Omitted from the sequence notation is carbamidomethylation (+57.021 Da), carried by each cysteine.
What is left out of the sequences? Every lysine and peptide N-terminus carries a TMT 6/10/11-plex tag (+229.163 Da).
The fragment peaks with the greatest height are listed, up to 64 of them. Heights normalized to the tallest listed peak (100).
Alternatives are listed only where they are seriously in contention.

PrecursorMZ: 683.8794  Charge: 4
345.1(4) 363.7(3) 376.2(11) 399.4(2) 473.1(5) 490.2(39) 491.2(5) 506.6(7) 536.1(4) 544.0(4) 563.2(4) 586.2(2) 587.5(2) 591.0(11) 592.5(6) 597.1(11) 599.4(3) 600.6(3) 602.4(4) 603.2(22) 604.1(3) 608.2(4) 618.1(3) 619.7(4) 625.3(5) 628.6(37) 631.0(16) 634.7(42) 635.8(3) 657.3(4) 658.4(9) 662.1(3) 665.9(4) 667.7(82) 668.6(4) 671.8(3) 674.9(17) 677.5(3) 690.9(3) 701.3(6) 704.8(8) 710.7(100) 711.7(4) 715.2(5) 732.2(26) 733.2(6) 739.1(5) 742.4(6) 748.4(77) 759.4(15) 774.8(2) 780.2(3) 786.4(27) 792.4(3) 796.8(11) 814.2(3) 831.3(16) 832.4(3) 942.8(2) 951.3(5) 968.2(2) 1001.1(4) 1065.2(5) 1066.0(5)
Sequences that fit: {"DPFHANCLPVHIGTLVELNK": 0.99}
Elemental formula: C118[13C]8H200N30[15N]2O33S; Theoretical neutral mass: 2731.4885 Da; Mass error: -0.0 ppm; Cleavages seen: 10 of 19; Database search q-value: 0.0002; Protein's organism: Mus musculus; Residues the ladder does not order: P2-L8, P9-V10, I12-T14
Matched peaks:
345.1(4) [b1] 363.7(3) [unassigned] 376.2(11) [y1] 399.4(2) [unassigned] 473.1(5) [unassigned] 490.2(39) [y2] 491.2(5) [y2 13C] 506.6(7) [unassigned] 536.1(4) [unassigned] 544.0(4) [unassigned] 563.2(4) [unassigned] 586.2(2) [unassigned] 587.5(2) [unassigned] 591.0(11) [unassigned] 592.5(6) [unassigned] 597.1(11) [b14^3] 599.4(3) [unassigned] 600.6(3) [unassigned] 602.4(4) [unassigned] 603.2(22) [y3] 604.1(3) [y3 13C] 608.2(4) [unassigned] 618.1(3) [unassigned] 619.7(4) [unassigned] 625.3(5) [unassigned] 628.6(37) [unassigned] 631.0(16) [unassigned] 634.7(42) [b15^3] 635.8(3) [unassigned] 657.3(4) [unassigned] 658.4(9) [unassigned] 662.1(3) [unassigned] 665.9(4) [unassigned] 667.7(82) [b16^3] 668.6(4) [unassigned] 671.8(3) [unassigned] 674.9(17) [unassigned] 677.5(3) [unassigned] 690.9(3) [b10^2] 701.3(6) [unassigned] 704.8(8) [unassigned] 710.7(100) [b17^3] 711.7(4) [unassigned] 715.2(5) [unassigned] 732.2(26) [y4] 733.2(6) [y4 13C] 739.1(5) [unassigned] 742.4(6) [unassigned] 748.4(77) [b18^3] 759.4(15) [b11^2] 774.8(2) [y12^2] 780.2(3) [unassigned] 786.4(27) [b19^3] 792.4(3) [unassigned] 796.8(11) [y19^3] 814.2(3) [unassigned] 831.3(16) [y5] 832.4(3) [y5 13C] 942.8(2) [unassigned] 951.3(5) [unassigned] 968.2(2) [unassigned] 1001.1(4) [unassigned] 1065.2(5) [unassigned] 1066.0(5) [unassigned]

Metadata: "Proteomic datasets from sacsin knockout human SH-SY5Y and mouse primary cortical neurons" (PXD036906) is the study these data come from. Sample origin: Mus musculus. Proteolysis: trypsin. For these spectra the fragmentation method was CID. Fragment masses are of low resolution, good to about 0.5 m/z.